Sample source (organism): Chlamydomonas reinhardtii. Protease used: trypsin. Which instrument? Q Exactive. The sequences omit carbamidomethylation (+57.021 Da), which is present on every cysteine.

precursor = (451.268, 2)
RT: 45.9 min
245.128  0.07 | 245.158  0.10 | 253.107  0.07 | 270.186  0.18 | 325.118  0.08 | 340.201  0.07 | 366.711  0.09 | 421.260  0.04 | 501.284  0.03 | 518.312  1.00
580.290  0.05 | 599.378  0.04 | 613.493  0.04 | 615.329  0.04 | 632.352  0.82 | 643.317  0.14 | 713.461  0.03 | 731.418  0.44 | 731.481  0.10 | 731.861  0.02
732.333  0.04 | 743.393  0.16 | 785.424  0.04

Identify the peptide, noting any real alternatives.
  GIVNPFVR [almost certain]

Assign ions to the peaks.
421.260 -> y3, 518.312 -> y4, 632.352 -> y5, 731.418 -> y6, 270.186 -> b3, 501.284 -> y4-NH3, 615.329 -> y5-NH3, 245.128 -> int. PF

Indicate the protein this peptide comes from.
F-ATPase gamma subunit (CHLRE_15g635850v5, A0A2K3CWG2), residues 87 to 94.

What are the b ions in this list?
b3.